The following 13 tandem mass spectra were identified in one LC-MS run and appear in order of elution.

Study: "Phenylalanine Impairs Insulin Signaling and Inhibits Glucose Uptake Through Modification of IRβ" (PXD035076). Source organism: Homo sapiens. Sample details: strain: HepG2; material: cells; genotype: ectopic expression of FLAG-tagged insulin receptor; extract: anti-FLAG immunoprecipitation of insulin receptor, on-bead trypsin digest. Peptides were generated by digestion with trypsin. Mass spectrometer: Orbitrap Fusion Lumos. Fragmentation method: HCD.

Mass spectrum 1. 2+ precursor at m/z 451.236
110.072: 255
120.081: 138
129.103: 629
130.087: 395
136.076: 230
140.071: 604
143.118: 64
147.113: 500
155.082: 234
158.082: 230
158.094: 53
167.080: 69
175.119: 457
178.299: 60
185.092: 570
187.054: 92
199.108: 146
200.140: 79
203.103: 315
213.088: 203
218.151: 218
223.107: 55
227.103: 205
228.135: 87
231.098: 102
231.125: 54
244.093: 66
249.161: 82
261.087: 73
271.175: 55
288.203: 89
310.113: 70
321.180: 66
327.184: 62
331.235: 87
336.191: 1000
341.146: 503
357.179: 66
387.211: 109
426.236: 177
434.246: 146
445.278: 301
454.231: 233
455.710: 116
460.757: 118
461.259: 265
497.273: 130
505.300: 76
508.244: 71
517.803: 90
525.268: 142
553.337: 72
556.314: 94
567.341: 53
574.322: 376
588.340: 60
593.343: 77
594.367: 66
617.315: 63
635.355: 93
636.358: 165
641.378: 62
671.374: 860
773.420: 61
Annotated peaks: 147.11 [y_1+] | 218.15 [y_2+] | 331.24 [y_3+] | 445.28 [y_4+] | 574.32 [y_5+] | 671.37 [y_6+] | 336.19 [y_6++] | 231.10 [b_2+] | 129.10 [y_1-H2O+] | 130.09 [y_1-NH3+] | 200.14 [y_2-H2O+] | 556.31 [y_5-H2O+] | 327.18 [y_6-H2O++] | 213.09 [b_2-H2O+] | 203.10 [a_2+] | 341.15 [int. PEN] | 357.18 [int. ENL] | 454.23 [int. PENL] | 525.27 [int. PENLA]
Likeliest peptide: ETPENLAK 99%
Formula: C38H64N10O15 | Monoisotopic mass: 900.4553 Da | Precursor neutral mass: 900.457 Da | Order not shown by the fragments: E1-T2

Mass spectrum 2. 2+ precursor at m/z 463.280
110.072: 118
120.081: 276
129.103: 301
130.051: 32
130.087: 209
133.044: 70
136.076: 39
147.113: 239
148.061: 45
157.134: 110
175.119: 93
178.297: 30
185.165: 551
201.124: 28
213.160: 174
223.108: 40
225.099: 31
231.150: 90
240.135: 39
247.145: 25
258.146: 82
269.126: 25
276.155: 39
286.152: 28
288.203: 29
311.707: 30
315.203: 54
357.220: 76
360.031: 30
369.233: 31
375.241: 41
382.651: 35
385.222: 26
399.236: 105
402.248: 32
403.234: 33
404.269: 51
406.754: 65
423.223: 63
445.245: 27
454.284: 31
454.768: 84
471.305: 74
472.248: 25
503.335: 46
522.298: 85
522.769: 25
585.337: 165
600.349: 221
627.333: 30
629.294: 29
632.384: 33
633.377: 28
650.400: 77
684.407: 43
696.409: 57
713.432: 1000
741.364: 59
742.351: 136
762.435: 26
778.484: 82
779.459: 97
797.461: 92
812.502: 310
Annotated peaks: 147.11 [y_1+] | 276.16 [y_2+] | 797.46 [y_6+] | 399.24 [y_6++] | 375.24 [b_3+] | 522.30 [b_4+] | 650.40 [b_5+] | 779.46 [b_6+] | 129.10 [y_1-H2O+] | 130.09 [y_1-NH3+] | 258.15 [y_2-H2O+] | 632.38 [b_5-H2O+] | 633.38 [b_5-NH3+] | 454.77 [p-NH3++] | 120.08 [imm. F]
Likeliest peptide: KFVFKEK 90%
Formula: C46H72N10O10 | Monoisotopic mass: 924.5433 Da | Precursor neutral mass: 924.545 Da | Order not shown by the fragments: F2-V3
Probably co-isolated: IVIERPAK, charge 2, m/z 463.30; its peaks: 213.16 [b_2+] | 315.20 [y_3+] | 471.31 [y_4+] | 600.35 [y_5+] | 713.43 [y_6+] | 812.50 [y_7+]

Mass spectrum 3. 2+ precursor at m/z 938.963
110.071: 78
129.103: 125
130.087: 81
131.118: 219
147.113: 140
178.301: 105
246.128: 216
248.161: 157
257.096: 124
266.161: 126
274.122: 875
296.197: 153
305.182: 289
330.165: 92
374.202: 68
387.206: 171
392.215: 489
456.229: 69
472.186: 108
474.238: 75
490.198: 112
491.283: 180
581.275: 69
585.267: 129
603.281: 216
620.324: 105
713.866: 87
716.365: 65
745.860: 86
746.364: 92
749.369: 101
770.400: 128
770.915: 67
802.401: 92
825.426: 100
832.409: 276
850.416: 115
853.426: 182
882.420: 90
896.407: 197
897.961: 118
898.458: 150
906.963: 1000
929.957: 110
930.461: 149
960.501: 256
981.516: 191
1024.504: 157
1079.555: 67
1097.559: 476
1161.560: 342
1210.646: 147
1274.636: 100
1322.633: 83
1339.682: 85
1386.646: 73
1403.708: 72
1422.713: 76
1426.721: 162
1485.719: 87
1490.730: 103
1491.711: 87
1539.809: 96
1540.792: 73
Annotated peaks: 147.11 [y_1+] | 248.16 [y_2+] | 305.18 [y_3+] | 392.22 [y_4+] | 491.28 [y_5+] | 620.32 [y_6+] | 749.37 [y_7+] | 896.41 [y_8+] | 1024.50 [y_9+] | 1161.56 [y_10+] | 581.28 [y_10++] | 1274.64 [y_11+] | 1490.73 [y_13+] | 745.86 [y_13++] | 802.40 [y_14++] | 882.42 [y_15++] | 274.12 [b_2+] | 387.21 [b_3+] | 474.24 [b_4+] | 603.28 [b_5+] | 716.37 [b_6+] | 853.43 [b_7+] | 981.52 [b_8+] | 1386.65 [b_11+] | 1485.72 [b_12+] | 129.10 [y_1-H2O+] | 130.09 [y_1-NH3+] | 374.20 [y_4-H2O+] | 832.41 [y_8-CH4SO+] | 960.50 [y_9-CH4SO+] | 1097.56 [y_10-CH4SO+] | 1210.65 [y_11-CH4SO+] | 1339.68 [y_12-CH4SO+] | 1426.72 [y_13-CH4SO+] | 713.87 [y_13-CH4SO++] | 1539.81 [y_14-CH4SO+] | 770.40 [y_14-CH4SO++] | 850.42 [y_15-CH4SO++] | 456.23 [b_4-H2O+] | 585.27 [b_5-H2O+] | 246.13 [a_2+] | 825.43 [a_7+] | 906.96 [p-CH4SO++] | 929.96 [p-H2O++] | 930.46 [p-NH3++] | 266.16 [int. HK] | 330.17 [int. LSE] | 490.20 [int. C(cam)LSE] | 110.07 [imm. H] | 746.36 [y_13++ isotope]
Likeliest peptide: LC(cam)LSEIHKM(ox)EEVSGTK 99%
Formula: C78H133N21O28S2 | Monoisotopic mass: 1875.9070 Da | Precursor neutral mass: 1875.911 Da | Order not shown by the fragments: none

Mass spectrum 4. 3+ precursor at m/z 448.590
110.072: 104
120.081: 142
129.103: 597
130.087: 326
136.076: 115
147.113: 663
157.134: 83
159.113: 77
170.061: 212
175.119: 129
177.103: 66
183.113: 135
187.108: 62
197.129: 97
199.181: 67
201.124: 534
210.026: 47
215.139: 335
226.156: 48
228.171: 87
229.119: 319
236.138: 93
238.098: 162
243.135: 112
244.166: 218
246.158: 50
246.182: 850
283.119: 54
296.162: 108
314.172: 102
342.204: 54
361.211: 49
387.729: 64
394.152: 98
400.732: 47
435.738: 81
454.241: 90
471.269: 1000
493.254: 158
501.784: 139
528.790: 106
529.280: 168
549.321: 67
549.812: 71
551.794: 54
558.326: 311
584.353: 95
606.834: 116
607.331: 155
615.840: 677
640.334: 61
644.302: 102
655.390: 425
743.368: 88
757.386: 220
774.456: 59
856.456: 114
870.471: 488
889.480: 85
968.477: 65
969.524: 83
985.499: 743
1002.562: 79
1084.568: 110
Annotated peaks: 147.11 [y_1+] | 246.18 [y_2+] | 361.21 [y_3+] | 774.46 [y_6+] | 387.73 [y_6++] | 889.48 [y_7+] | 1002.56 [y_8+] | 501.78 [y_8++] | 558.33 [y_9++] | 615.84 [y_10++] | 229.12 [b_2+] | 342.20 [b_3+] | 129.10 [y_1-H2O+] | 130.09 [y_1-NH3+] | 228.17 [y_2-H2O+] | 549.32 [y_9-H2O++] | 549.81 [y_9-NH3++] | 606.83 [y_10-H2O++] | 607.33 [y_10-NH3++] | 201.12 [a_2+]
Likeliest peptide: IDLLDRKEDVK 99%
Formula: C58H102N16O20 | Monoisotopic mass: 1342.7456 Da | Precursor neutral mass: 1342.748 Da | Order not shown by the fragments: R6-E8

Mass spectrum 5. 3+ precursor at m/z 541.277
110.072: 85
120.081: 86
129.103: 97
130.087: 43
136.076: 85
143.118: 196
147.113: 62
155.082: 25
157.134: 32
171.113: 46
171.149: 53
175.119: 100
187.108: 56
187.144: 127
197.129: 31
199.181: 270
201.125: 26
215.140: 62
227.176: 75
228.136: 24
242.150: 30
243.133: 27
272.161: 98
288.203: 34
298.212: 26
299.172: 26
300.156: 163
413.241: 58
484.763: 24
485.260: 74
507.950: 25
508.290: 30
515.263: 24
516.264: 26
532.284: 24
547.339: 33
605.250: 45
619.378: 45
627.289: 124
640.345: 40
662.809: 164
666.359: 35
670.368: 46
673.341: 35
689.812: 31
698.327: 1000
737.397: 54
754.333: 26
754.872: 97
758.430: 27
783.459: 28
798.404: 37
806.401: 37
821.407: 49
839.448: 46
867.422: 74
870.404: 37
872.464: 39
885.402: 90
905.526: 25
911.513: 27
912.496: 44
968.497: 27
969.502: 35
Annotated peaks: 175.12 [y_1+] | 288.20 [y_2+] | 627.29 [y_10++] | 662.81 [y_11++] | 698.33 [y_12++] | 754.87 [y_13++] | 227.18 [b_2+] | 298.21 [b_3+] | 689.81 [y_12-NH3++] | 199.18 [a_2+] | 136.08 [imm. Y]
Likeliest peptide: LIAAGGYNREEC(cam)LR 90%
Formula: C68H112N22O22S | Monoisotopic mass: 1620.8042 Da | Precursor neutral mass: 1620.809 Da | Order not shown by the fragments: G5-C12

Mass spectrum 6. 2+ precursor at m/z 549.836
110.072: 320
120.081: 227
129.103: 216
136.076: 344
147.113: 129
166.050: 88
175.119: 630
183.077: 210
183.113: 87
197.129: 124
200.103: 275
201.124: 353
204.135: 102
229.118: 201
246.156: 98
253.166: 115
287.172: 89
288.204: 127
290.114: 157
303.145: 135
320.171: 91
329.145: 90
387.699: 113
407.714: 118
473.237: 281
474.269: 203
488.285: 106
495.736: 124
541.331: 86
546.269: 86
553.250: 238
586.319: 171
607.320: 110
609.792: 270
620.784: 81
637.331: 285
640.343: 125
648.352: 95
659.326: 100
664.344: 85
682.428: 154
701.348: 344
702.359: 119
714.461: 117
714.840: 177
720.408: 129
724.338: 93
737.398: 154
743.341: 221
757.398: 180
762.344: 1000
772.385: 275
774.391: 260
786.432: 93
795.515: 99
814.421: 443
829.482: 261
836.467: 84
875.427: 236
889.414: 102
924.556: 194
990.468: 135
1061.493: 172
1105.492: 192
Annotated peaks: 175.12 [y_1+] | 488.29 [y_4+] | 714.46 [y_6+] | 829.48 [y_7+] | 682.43 [b_6+] | 795.52 [b_7+] | 924.56 [b_8+] | 253.17 [b_2-NH3+]
Likeliest peptide: IRDLIAIER 90%
Formula: C48H87N15O14 | Monoisotopic mass: 1097.6557 Da | Precursor neutral mass: 1097.657 Da | Order not shown by the fragments: I1-R2

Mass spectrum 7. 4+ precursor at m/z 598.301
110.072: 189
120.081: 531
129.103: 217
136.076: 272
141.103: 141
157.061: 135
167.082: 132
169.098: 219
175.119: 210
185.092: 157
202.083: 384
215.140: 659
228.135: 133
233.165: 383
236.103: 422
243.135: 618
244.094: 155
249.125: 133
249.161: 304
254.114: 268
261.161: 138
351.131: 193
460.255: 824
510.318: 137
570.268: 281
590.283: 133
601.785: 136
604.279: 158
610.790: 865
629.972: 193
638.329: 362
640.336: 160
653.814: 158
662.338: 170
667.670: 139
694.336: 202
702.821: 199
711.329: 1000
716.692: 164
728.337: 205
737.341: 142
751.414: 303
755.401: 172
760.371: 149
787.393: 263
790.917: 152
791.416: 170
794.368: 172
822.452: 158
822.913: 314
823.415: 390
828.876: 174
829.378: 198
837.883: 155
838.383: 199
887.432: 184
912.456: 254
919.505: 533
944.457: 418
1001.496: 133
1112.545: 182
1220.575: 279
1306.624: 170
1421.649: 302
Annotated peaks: 175.12 [y_1+] | 510.32 [y_4+] | 1112.55 [y_9+] | 694.34 [y_11++] | 787.39 [y_13++] | 822.91 [y_14++] | 887.43 [y_15++] | 944.46 [y_16++] | 629.97 [y_16+++] | 667.67 [y_17+++] | 716.69 [y_18+++] | 243.14 [b_2+] | 790.92 [y_14-CH4SO++] | 912.46 [y_16-CH4SO++] | 215.14 [a_2+] | 110.07 [imm. H] | 120.08 [imm. F] | 791.42 [y_14-CH4SO++ isotope] | 823.42 [y_14++ isotope]
Likeliest peptide: IEFLNEASVM(ox)KGFTC(cam)HHVVR 99%
Formula: C105H164N30O30S2 | Monoisotopic mass: 2389.1671 Da | Precursor neutral mass: 2389.175 Da | Order not shown by the fragments: I1-E2, S8-V9, M10-K11, G12-H16, H17-V19

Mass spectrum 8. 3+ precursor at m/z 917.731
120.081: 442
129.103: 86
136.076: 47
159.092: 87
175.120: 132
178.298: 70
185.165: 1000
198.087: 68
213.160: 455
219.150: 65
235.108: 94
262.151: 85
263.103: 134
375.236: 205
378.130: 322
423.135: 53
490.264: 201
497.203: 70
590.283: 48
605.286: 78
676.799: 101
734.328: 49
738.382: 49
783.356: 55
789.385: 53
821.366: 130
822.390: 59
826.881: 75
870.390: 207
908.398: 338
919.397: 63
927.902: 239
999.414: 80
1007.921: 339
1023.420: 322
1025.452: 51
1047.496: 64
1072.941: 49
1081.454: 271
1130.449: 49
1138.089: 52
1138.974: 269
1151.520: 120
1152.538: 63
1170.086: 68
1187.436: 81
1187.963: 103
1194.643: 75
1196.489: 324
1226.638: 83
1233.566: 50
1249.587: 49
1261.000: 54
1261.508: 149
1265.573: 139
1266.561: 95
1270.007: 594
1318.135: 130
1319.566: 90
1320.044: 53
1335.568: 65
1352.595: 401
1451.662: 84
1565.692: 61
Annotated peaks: 175.12 [y_1+] | 262.15 [y_2+] | 375.24 [y_3+] | 490.26 [y_4+] | 605.29 [y_5+] | 734.33 [y_6+] | 821.37 [y_7+] | 908.40 [y_8+] | 1023.42 [y_9+] | 1151.52 [y_10+] | 1265.57 [y_11+] | 1352.60 [y_12+] | 676.80 [y_12++] | 1451.66 [y_13+] | 783.36 [y_14++] | 826.88 [y_15++] | 870.39 [y_16++] | 927.90 [y_17++] | 1007.92 [y_18++] | 1081.45 [y_19++] | 1138.97 [y_20++] | 1196.49 [y_21++] | 1270.01 [y_22++] | 213.16 [b_2+] | 590.28 [b_5+] | 1335.57 [y_12-NH3+] | 919.40 [y_17-NH3++] | 999.41 [y_18-NH3++] | 1072.94 [y_19-NH3++] | 1130.45 [y_20-NH3++] | 1187.96 [y_21-NH3++] | 1261.00 [y_22-H2O++] | 1261.51 [y_22-NH3++] | 185.17 [a_2+] | 235.11 [int. FD-CO] | 263.10 [int. FD] | 378.13 [int. FDD] | 423.14 [int. DFC(cam)] | 120.08 [imm. F]
Likeliest peptide: LVFDDFC(cam)DSSNVSNKDSSEDDISR 99%
Formula: C112H171N31O48S | Monoisotopic mass: 2750.1613 Da | Precursor neutral mass: 2750.171 Da | Order not shown by the fragments: L1-V2

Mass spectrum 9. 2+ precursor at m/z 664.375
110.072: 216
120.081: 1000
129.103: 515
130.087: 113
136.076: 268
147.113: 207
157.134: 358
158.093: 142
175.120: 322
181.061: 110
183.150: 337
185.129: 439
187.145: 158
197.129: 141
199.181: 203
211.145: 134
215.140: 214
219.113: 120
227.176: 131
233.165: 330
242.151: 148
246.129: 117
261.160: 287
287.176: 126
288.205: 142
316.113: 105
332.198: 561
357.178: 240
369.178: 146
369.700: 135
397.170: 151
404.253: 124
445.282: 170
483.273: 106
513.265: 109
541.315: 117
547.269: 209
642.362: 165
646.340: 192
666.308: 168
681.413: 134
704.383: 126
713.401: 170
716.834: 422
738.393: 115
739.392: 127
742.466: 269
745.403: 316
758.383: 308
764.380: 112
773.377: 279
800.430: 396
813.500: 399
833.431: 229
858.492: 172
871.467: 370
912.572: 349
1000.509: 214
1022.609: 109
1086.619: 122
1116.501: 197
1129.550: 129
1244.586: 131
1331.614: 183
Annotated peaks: 175.12 [y_1+] | 547.27 [y_4+] | 646.34 [y_5+] | 745.40 [y_6+] | 858.49 [y_7+] | 242.15 [b_2+] | 357.18 [b_3+] | 158.09 [y_1-NH3+] | 483.27 [y_4-CH4SO+] | 681.41 [y_6-CH4SO+] | 1022.61 [y_9-CH4SO+]
Likeliest peptide: LQDLLVVPM(ox)QR 90%
Formula: C58H102N16O17S | Monoisotopic mass: 1326.7330 Da | Precursor neutral mass: 1326.735 Da | Order not shown by the fragments: L1-Q2, P8-Q10
Probably co-isolated: LAFLITSDEEASATHGTVK, charge 3, m/z 664.01; its peaks: 147.11 [y_1+] | 185.13 [b_2+] | 332.20 [b_3+] | 404.25 [y_4+] | 445.28 [b_4+] | 541.32 [y_5+] | 642.36 [y_6+] | 713.40 [y_7+] | 800.43 [y_8+] | 871.47 [y_9+] | 1000.51 [y_10+] | 1129.55 [y_11+] | 1244.59 [y_12+] | 1331.61 [y_13+]

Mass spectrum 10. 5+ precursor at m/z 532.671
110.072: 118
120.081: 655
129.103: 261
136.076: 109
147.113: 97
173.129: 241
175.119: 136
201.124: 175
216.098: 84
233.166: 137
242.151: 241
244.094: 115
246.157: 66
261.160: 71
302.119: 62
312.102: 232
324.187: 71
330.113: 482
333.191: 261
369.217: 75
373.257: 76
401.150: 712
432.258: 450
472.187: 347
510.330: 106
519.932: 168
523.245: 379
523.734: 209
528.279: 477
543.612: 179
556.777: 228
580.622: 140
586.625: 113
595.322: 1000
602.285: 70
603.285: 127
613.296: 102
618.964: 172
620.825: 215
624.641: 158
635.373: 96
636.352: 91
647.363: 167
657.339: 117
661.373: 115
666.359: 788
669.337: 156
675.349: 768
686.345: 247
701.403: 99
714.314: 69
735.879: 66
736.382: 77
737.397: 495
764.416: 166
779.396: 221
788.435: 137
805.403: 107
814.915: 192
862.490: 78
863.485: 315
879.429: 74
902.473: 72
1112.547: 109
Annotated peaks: 175.12 [y_1+] | 373.26 [y_3+] | 1112.55 [y_9+] | 556.78 [y_9++] | 620.83 [y_10++] | 686.35 [y_11++] | 735.88 [y_12++] | 779.40 [y_13++] | 519.93 [y_13+++] | 814.92 [y_14++] | 543.61 [y_14+++] | 879.43 [y_15++] | 586.63 [y_15+++] | 624.64 [y_16+++] | 528.28 [b_4+] | 675.35 [b_5+] | 788.44 [b_6+] | 902.47 [b_7+] | 657.34 [b_5-H2O+] | 333.19 [int. KGF] | 110.07 [imm. H] | 120.08 [imm. F] | 736.38 [y_12++ isotope]
Likeliest peptide: ERIEFLNEASVMKGFTC(cam)HHVVR 99%
Formula: C116H183N35O33S2 | Monoisotopic mass: 2658.3159 Da | Precursor neutral mass: 2658.319 Da | Order not shown by the fragments: E1-E4, G14-H19

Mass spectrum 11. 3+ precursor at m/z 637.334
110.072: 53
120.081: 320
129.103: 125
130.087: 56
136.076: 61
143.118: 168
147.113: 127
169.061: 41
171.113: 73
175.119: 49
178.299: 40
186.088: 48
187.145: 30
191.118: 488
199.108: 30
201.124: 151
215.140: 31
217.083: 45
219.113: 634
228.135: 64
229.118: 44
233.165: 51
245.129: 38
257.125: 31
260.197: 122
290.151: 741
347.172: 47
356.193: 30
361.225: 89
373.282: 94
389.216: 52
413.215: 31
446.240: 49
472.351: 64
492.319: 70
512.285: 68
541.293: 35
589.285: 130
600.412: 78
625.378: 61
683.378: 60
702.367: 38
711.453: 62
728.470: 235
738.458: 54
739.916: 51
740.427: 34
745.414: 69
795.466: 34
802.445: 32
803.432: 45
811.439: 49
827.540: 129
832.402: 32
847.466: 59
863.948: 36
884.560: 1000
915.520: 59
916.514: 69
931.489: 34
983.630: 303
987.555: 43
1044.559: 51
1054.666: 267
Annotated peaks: 147.11 [y_1+] | 683.38 [y_11++] | 739.92 [y_12++] | 847.47 [y_14++] | 217.08 [b_2+] | 129.10 [y_1-H2O+] | 130.09 [y_1-NH3+] | 120.08 [imm. F]
Likeliest peptide: TDSQILKELEESSFRK 90%
Formula: C82H136N22O30 | Monoisotopic mass: 1908.9793 Da | Precursor neutral mass: 1908.980 Da | Order not shown by the fragments: T1-D2, S3-Q4, L6-R15
Probably co-isolated: AFAVGVQQVLLK, charge 2, m/z 636.89; its peaks: 219.11 [b_2+] | 260.20 [y_2+] | 290.15 [b_3+] | 373.28 [y_3+] | 446.24 [b_5+] | 472.35 [y_4+] | 600.41 [y_5+] | 728.47 [y_6+] | 827.54 [y_7+] | 884.56 [y_8+] | 983.63 [y_9+] | 1054.67 [y_10+]

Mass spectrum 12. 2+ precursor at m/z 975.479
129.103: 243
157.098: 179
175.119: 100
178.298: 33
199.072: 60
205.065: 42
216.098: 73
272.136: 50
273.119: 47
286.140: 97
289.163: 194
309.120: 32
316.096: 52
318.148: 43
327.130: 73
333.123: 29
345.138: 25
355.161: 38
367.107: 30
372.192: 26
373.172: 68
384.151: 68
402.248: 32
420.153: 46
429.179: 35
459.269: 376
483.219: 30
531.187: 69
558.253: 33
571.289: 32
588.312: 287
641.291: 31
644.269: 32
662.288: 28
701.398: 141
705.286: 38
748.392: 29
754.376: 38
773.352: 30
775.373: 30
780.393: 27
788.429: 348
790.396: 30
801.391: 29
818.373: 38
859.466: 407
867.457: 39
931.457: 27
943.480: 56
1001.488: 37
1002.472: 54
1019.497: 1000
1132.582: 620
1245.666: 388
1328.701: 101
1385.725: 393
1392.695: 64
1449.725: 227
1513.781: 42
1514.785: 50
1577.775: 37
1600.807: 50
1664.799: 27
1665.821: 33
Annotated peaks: 175.12 [y_1+] | 289.16 [y_2+] | 402.25 [y_3+] | 459.27 [y_4+] | 588.31 [y_5+] | 701.40 [y_6+] | 788.43 [y_7+] | 859.47 [y_8+] | 1019.50 [y_9+] | 1132.58 [y_10+] | 1245.67 [y_11+] | 1392.70 [y_12+] | 1449.73 [y_13+] | 1577.78 [y_14+] | 157.10 [b_2+] | 286.14 [b_3+] | 373.17 [b_4+] | 558.25 [b_6+] | 705.29 [b_7+] | 818.37 [b_8+] | 931.46 [b_9+] | 272.14 [y_2-NH3+] | 571.29 [y_5-NH3+] | 1001.49 [y_9-H2O+] | 1002.47 [y_9-NH3+] | 1328.70 [y_12-CH4SO+] | 1385.73 [y_13-CH4SO+] | 1513.78 [y_14-CH4SO+] | 780.39 [y_14-H2O++] | 1600.81 [y_15-CH4SO+] | 355.16 [b_4-H2O+] | 483.22 [b_5-H2O+] | 641.29 [b_7-CH4SO+] | 754.38 [b_8-CH4SO+] | 867.46 [b_9-CH4SO+] | 129.10 [a_2+] | 943.48 [p-CH4SO++] | 205.07 [int. GM(ox)] | 216.10 [int. SQ] | 273.12 [int. SQG] | 318.15 [int. GM(ox)L] | 333.12 [int. QGM(ox)] | 420.15 [int. SQGM(ox)] | 1514.79 [y_14-CH4SO+ isotope]
Likeliest peptide: GVESQGM(ox)LLC(cam)ASIEGINR 99%
Formula: C79H136N24O29S2 | Monoisotopic mass: 1948.9346 Da | Precursor neutral mass: 1948.943 Da | Order not shown by the fragments: G1-V2

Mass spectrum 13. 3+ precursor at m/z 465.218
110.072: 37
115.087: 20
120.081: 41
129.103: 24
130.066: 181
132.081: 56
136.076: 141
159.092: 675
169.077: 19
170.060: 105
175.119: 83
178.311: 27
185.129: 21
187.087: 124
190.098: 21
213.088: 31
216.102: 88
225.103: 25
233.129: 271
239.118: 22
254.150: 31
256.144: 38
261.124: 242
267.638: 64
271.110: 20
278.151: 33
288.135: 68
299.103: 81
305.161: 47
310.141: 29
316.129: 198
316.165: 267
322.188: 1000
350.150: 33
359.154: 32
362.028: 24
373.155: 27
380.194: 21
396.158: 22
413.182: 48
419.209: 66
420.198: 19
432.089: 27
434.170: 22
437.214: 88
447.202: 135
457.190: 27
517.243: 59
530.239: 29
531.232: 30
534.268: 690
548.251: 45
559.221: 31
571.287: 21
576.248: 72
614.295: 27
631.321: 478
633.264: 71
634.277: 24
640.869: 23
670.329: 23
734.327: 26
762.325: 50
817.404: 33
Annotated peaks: 175.12 [y_1+] | 322.19 [y_2+] | 437.21 [y_3+] | 534.27 [y_4+] | 267.64 [y_4++] | 631.32 [y_5+] | 316.17 [y_5++] | 817.40 [y_6+] | 316.13 [b_2+] | 413.18 [b_3+] | 576.25 [b_4+] | 762.33 [b_5+] | 305.16 [y_2-NH3+] | 419.21 [y_3-H2O+] | 517.24 [y_4-NH3+] | 614.30 [y_5-NH3+] | 288.14 [a_2+] | 548.25 [a_4+] | 734.33 [a_5+] | 213.09 [int. PD] | 233.13 [int. PY-CO] | 261.12 [int. PY] | 310.14 [int. PPD] | 350.15 [int. YW] | 447.20 [int. PYW] | 120.08 [imm. F] | 136.08 [imm. Y] | 159.09 [imm. W]
Likeliest peptide: WEPYWPPDFR with an M+1 precursor 90%
Formula: C70H85N15O16 | Monoisotopic mass: 1391.6299 Da | Precursor neutral mass: 1392.632 Da (M+1 peak) | Order not shown by the fragments: W1-E2